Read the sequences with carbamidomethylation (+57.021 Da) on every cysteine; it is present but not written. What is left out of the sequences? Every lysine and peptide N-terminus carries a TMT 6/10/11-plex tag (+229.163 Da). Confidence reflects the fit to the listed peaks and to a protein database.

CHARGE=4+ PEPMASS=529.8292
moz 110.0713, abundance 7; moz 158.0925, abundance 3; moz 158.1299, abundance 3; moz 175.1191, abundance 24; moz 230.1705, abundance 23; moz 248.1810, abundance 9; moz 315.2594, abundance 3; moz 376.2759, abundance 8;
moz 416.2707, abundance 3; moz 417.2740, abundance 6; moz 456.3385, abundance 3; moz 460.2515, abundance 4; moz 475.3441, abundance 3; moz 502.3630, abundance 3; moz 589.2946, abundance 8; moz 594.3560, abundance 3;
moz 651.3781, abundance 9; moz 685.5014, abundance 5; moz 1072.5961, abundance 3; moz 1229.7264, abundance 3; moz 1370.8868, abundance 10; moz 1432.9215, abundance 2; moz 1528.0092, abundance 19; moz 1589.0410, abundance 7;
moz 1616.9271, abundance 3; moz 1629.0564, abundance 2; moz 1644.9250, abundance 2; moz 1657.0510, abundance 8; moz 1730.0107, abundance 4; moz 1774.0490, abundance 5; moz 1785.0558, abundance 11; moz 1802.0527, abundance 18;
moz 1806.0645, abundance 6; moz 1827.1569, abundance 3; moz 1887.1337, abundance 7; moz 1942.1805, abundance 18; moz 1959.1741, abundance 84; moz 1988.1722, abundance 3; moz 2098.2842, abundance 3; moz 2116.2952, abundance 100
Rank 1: LILKKEDELGDR [99%]
PTMs: only the fixed ones
Precursor error: +0.2 ppm
Explained intensity: 50%
Bonds covered: 6 of 11
Protein match: Interleukin-18 (IL18, Q14116)
Precursor neutral mass: 2115.288 Da
Stretches of unproven order: L3-D7, L9-G10
Fragment annotation:
moz 110.0713, abundance 7, ann ?; moz 158.0925, abundance 3, ann y1-NH3; moz 158.1299, abundance 3, ann ?; moz 175.1191, abundance 24, ann y1; moz 230.1705, abundance 23, ann intact tag; moz 248.1810, abundance 9, ann ?; moz 315.2594, abundance 3, ann a1; moz 376.2759, abundance 8, ann ?;
moz 416.2707, abundance 3, ann ?; moz 417.2740, abundance 6, ann ?; moz 456.3385, abundance 3, ann b2; moz 460.2515, abundance 4, ann y4; moz 475.3441, abundance 3, ann ?; moz 502.3630, abundance 3, ann ?; moz 589.2946, abundance 8, ann y5; moz 594.3560, abundance 3, ann ?;
moz 651.3781, abundance 9, ann ?; moz 685.5014, abundance 5, ann ?; moz 1072.5961, abundance 3, ann ?; moz 1229.7264, abundance 3, ann ?; moz 1370.8868, abundance 10, ann ?; moz 1432.9215, abundance 2, ann ?; moz 1528.0092, abundance 19, ann b7; moz 1589.0410, abundance 7, ann ?;
moz 1616.9271, abundance 3, ann ?; moz 1629.0564, abundance 2, ann a8; moz 1644.9250, abundance 2, ann ?; moz 1657.0510, abundance 8, ann b8; moz 1730.0107, abundance 4, ann ?; moz 1774.0490, abundance 5, ann y11; moz 1785.0558, abundance 11, ann ?; moz 1802.0527, abundance 18, ann ?;
moz 1806.0645, abundance 6, ann ?; moz 1827.1569, abundance 3, ann b10; moz 1887.1337, abundance 7, ann ?; moz 1942.1805, abundance 18, ann b11; moz 1959.1741, abundance 84, ann ?; moz 1988.1722, abundance 3, ann ?; moz 2098.2842, abundance 3, ann ?; moz 2116.2952, abundance 100, ann precursor

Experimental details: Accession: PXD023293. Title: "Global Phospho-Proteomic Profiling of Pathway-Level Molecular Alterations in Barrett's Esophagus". The sample was sourced from Homo sapiens. Sample details: material: esophageal biopsy; multiplexed: Barrett's esophagus, paired adjacent normal and non-Barrett's control biopsies. Enzyme: trypsin. Measurements were performed with Q Exactive HF-X as the instrument. Multiply charged fragments may be listed at their singly charged m/z, since the data were charge-deconvoluted.